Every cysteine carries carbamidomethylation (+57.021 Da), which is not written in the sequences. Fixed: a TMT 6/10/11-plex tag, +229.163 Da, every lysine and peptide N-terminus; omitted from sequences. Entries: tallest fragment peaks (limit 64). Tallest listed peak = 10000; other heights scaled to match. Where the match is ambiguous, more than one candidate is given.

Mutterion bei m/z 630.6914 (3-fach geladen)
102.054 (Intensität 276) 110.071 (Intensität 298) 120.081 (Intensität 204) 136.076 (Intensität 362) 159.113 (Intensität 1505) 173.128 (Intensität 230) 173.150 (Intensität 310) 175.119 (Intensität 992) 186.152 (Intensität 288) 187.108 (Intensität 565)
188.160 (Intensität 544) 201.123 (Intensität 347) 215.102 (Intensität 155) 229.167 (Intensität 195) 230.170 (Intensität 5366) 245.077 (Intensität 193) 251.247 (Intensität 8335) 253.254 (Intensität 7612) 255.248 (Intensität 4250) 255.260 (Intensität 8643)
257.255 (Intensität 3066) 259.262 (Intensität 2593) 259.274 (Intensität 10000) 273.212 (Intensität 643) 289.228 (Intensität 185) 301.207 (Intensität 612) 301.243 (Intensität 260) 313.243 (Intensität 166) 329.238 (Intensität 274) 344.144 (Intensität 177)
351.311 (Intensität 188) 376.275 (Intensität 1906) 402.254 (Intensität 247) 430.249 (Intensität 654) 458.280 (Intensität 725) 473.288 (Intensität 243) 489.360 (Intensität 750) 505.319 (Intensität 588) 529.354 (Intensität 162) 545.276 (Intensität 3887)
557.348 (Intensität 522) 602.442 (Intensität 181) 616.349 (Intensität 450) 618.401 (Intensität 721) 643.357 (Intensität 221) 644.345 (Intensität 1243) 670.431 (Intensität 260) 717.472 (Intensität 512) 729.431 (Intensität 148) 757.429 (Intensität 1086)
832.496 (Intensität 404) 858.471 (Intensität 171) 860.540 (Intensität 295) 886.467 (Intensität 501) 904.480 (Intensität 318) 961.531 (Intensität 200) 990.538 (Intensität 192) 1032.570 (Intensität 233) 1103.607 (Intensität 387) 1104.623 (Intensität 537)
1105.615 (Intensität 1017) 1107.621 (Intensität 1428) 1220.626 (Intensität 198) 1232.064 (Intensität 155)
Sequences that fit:
1. VEVLTEEEKAER [0.90]
Calculated monoisotopic mass: 1889.0512 Da; Share of listed intensity explained: 12%; Bonds covered: 6 of 11; Source protein: Hsp90 chaperone protein kinase-targeting subunit (MGAL_10B003765, A0A8B6E8R1); Position in protein: 136-147; Protein's organism: Mytilus galloprovincialis
Annotation:
- 102.05: immonium E
- 175.12: y1
- 230.17: intact tag
- 301.24: a1
- 329.24: b1
- 458.28: b2
- 529.35: a3
- 557.35: b3
- 670.43: b4
- 858.47: b11^2+
- 990.54: y6
- 1220.63: y8

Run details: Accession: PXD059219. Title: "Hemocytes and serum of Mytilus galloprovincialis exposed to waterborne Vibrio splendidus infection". Source species: Mytilus galloprovincialis. The sample: run type: fraction series; material: hemocytes; tmt mix: 5 control and 5 Vibrio splendidus infected pools; fraction: high pH fraction 3. Digestion of the proteins employed trypsin. Note that the instrument was LTQ Orbitrap Elite.